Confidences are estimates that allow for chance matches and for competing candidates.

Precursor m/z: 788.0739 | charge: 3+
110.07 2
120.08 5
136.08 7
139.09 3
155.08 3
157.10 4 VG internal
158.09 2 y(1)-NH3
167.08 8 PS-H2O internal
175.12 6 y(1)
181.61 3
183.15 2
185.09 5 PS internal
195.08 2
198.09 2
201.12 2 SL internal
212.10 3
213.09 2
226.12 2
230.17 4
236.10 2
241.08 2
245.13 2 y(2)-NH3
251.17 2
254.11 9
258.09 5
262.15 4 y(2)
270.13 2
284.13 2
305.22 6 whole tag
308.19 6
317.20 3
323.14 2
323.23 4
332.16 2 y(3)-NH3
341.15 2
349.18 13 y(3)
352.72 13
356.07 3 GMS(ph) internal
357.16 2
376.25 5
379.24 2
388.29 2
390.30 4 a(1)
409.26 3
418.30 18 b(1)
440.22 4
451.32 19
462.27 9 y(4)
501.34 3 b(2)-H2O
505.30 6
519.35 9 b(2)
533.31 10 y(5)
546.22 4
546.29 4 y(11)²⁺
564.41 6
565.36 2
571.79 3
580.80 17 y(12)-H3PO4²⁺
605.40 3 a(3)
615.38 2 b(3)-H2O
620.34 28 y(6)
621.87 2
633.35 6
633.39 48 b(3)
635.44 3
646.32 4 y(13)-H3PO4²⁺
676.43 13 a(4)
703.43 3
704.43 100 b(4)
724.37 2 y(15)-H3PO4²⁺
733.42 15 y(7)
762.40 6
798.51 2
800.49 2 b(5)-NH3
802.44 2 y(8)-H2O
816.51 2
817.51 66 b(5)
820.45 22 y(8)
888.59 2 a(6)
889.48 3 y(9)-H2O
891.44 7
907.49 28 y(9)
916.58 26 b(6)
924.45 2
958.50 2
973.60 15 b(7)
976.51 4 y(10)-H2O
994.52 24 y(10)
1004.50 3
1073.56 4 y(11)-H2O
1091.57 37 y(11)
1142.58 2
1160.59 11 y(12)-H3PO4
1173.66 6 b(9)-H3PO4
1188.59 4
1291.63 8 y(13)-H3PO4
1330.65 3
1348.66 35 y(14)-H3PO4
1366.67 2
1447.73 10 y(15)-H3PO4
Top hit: (tmtpro)-LTNALVGMS(ph)PSSSLSALSSR
Probability: 0.99
Modifications: a TMTpro tag on the N-terminus and phosphorylation on S9
Elemental formula: C90[13C]7H170N25[15N]2O36PS
Calculated mass: 2361.1936 Da
Matched intensity: 76%
Cleavages seen: 18 of 19
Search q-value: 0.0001
From protein: plus-end-directed kinesin ATPase (Kif1a, A0A087WQE8)
Position in protein: 403-422
Protein's organism: Mus musculus

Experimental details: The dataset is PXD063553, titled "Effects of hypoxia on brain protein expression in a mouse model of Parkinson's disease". Sample species: Mus musculus. Sample details: strain: C57BL/6J; material: substantia nigra; extract: phosphopeptide enrichment (Fe-NTA); method: TMTpro multiplex, Orbitrap LC-MS/MS; mixed conditions: alpha-synuclein monomer or preformed fibril injection, normoxia (21% oxygen) or hypoxia (11% oxygen). Protease for the digest: trypsin. Peptides were fragmented with HCD.